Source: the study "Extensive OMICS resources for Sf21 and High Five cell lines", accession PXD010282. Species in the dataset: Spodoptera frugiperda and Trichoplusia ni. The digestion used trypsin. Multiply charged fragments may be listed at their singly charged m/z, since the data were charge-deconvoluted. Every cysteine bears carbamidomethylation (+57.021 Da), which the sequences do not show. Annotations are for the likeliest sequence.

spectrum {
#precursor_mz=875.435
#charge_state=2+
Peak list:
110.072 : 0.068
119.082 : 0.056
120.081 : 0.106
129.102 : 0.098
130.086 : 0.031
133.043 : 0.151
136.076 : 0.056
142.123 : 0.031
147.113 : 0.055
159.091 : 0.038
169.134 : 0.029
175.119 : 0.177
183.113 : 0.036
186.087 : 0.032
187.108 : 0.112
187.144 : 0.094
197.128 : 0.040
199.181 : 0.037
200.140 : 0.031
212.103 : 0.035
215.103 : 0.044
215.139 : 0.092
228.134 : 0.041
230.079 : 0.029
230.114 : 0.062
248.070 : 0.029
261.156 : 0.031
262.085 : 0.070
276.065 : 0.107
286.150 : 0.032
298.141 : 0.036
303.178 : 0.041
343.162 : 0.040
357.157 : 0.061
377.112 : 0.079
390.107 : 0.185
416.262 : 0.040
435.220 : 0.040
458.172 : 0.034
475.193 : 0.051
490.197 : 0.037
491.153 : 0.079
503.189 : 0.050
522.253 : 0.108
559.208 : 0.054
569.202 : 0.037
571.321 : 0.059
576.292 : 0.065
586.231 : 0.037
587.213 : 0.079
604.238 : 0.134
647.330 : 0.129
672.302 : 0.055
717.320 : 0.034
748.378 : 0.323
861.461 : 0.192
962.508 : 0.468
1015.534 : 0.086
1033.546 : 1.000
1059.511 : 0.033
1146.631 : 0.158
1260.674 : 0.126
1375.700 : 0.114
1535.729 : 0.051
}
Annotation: [(133.043, "imm C(cam)"), (175.119, "y1"), (187.144, "a2"), (197.128, "b2-H2O"), (200.140, "int(NI-CO)"), (215.139, "b2"), (228.134, "int(NI)"), (230.079, "int(DN)"), (248.070, "int(CD-CO)"), (262.085, "int(TC)"), (276.065, "int(CD)"), (286.150, "y2-NH3"), (303.178, "y2"), (343.162, "int(DNI)"), (357.157, "b3-H2O"), (377.112, "int(TCD)"), (390.107, "int(CDN)"), (416.262, "y3"), (490.197, "b4"), (491.153, "int(TCDN)"), (503.189, "int(CDNI)"), (576.292, "y4"), (586.231, "b5-H2O"), (587.213, "b5-NH3"), (604.238, "b5"), (647.330, "y5"), (717.320, "b6"), (748.378, "y6"), (861.461, "y7"), (962.508, "y8"), (1015.534, "y9-H2O"), (1033.546, "y9"), (1146.631, "y10"), (1260.674, "y11"), (1375.700, "y12"), (1535.729, "y13")]
Rank 1: ITCDNIATLTACLQR - 0.99
Cleavages seen: 13 of 14
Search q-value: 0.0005
Precursor neutral mass: 1748.855 Da